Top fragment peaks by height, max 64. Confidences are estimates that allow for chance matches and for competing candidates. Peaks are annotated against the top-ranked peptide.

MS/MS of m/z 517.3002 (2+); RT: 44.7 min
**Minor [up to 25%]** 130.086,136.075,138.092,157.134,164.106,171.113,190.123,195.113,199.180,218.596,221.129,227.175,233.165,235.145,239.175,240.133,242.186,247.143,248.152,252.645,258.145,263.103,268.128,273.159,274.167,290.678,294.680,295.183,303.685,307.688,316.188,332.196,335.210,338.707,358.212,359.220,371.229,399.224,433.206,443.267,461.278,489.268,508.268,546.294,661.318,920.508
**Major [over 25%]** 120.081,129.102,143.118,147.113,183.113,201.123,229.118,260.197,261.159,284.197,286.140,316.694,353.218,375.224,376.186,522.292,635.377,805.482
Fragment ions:
immonium F 120.081
y(1)-H2O+ 129.102
y(1)-NH3+ 130.086
internal GI-CO 143.118
y(1)+ 147.113
internal GI 171.113
internal IL-CO 199.180
a(2)+ 201.123
internal IL 227.175
b(2)+ 229.118
internal LF-CO 233.165
y(2)-H2O+ 242.186
y(4)-H2O++ 252.645
a(3)+ 258.145
y(2)+ 260.197
internal LF 261.159
internal FD 263.103
b(3)-H2O+ 268.128
internal GIL 284.197
b(3)+ 286.140
a(4)+ 371.229
y(3)+ 375.224
internal LFD 376.186
b(4)+ 399.224
internal ILFD 489.268
y(4)+ 522.292
y(5)+ 635.377
y(7)+ 805.482
y(8)+ 920.508
Suggested sequence: LDGILFDIK - 99%
Modified residues: none | Calculated mass: 1032.5855 Da | Precursor error: +0.3 ppm | Matched intensity: 67% | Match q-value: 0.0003 | Protein: Uncharacterized protein (AA0117_g10769, A0A177DVY5) | Stretches of unproven order: none

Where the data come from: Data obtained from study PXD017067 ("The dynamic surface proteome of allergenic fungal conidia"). Conditions of this sample: organism: Alternaria alternata; material: resting conidia. The protease here was trypsin. Instrument of acquisition: Q Exactive.